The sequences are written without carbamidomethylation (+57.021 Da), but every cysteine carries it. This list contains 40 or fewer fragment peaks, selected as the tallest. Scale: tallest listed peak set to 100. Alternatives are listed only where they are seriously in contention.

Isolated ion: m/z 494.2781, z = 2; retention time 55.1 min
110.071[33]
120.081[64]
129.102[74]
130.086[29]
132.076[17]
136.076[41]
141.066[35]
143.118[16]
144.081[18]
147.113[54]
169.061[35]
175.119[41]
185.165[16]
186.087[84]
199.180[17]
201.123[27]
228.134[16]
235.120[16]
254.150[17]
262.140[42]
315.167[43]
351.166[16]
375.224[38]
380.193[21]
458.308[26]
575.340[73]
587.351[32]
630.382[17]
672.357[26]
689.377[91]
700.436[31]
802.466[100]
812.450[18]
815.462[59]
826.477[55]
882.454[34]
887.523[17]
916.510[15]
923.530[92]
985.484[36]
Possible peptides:
* ANLNSLLDK | 99%
Mods: none
Chemical formula: C42H74N12O15
Precursor error: +2.0 ppm
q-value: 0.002
Observed mass: 986.542 Da
Stretches of unproven order: S5-L6
Peaks accounted for: y1 +K 147.113 | y2 +D 262.140 | y3 +L 375.224 | y5 +SL 575.340 | y6 +N 689.377 | y7 +L 802.466 | y8 +N 916.510 | b2 +AN 186.087 | y1-H2O 129.102 | y1-NH3 130.086 | y6-NH3 672.357 | b2-NH3 169.061 | int. LNS 315.167

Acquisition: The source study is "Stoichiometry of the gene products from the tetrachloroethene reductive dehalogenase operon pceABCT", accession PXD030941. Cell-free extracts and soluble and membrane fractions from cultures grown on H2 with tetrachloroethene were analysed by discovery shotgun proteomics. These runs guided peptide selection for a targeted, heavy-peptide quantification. The proteins were cleaved with trypsin. Measured on Orbitrap Exploris 480.